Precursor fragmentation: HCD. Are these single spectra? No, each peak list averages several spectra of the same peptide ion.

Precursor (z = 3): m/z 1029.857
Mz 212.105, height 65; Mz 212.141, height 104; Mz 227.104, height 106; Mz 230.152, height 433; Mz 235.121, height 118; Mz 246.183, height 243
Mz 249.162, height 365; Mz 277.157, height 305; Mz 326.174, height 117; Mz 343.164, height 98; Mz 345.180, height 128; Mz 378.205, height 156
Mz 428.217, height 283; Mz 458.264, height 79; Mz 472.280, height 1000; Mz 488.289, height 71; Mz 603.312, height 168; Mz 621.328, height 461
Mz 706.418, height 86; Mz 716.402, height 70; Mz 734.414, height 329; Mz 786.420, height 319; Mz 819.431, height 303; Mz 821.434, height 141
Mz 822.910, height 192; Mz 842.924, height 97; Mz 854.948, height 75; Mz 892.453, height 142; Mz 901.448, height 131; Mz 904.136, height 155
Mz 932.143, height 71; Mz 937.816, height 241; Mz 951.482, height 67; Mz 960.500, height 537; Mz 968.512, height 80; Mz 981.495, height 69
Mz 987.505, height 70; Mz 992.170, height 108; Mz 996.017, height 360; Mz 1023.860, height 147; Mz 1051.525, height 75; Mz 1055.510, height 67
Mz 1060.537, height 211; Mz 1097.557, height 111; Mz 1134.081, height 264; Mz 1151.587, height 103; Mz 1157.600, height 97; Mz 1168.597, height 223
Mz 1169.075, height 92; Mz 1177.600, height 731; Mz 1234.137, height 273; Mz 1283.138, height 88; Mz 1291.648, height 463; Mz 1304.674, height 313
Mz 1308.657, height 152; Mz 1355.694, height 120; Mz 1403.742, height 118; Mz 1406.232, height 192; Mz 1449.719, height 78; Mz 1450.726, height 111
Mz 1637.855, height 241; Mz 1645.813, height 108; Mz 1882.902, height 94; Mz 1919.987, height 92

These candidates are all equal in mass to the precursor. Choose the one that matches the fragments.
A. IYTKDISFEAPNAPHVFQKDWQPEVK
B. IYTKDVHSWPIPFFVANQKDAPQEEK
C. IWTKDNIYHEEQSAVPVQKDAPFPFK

Candidate A, IYTKDISFEAPNAPHVFQKDWQPEVK. The counts of b and y ions that match are 31 for A, 8 for B and 4 for C.

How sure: firm
Explained peaks: 212.105 = internal PN | 212.141 = internal TK-H2O | 227.104 = internal PE | 230.152 = internal TK | 235.121 = internal PH | 246.183 = y2 | 249.162 = a2 | 277.157 = b2 | 326.174 = internal PEV | 345.180 = internal TKD | 378.205 = b3 | 458.264 = internal TKDI | 472.280 = y4 | 488.289 = b4-H2O | 621.328 = b5 | 706.418 = a6 | 716.402 = b6-H2O | 734.414 = b6 | 786.420 = y6 | 819.431 = y13 2+ | 842.924 = b15 2+ | 854.948 = y14 2+ | 892.453 = b16 2+ | 901.448 = y7 | 904.136 = y23 3+ | 937.816 = y24 3+ | 951.482 = b8-NH3 | 960.500 = y16 2+ | 968.512 = b8 | 987.505 = y17-NH3 2+ | 992.170 = y25 3+ | 996.017 = y17 2+ | 1023.860 = precursor-H2O 3+ | 1051.525 = y18-H2O 2+ | 1060.537 = y18 2+ | 1097.557 = b9 | 1134.081 = y19 2+ | 1151.587 = b20 2+ | 1157.600 = y9 | 1168.597 = b10 | 1169.075 = y20-NH3 2+ | 1177.600 = y20 2+ | 1234.137 = y21 2+ | 1283.138 = y22-NH3 2+ | 1291.648 = y22 2+ | 1304.674 = y10 | 1308.657 = b22 2+ | 1355.694 = y23 2+ | 1403.742 = y11 | 1450.726 = b13 | 1637.855 = y13 | 1919.987 = y16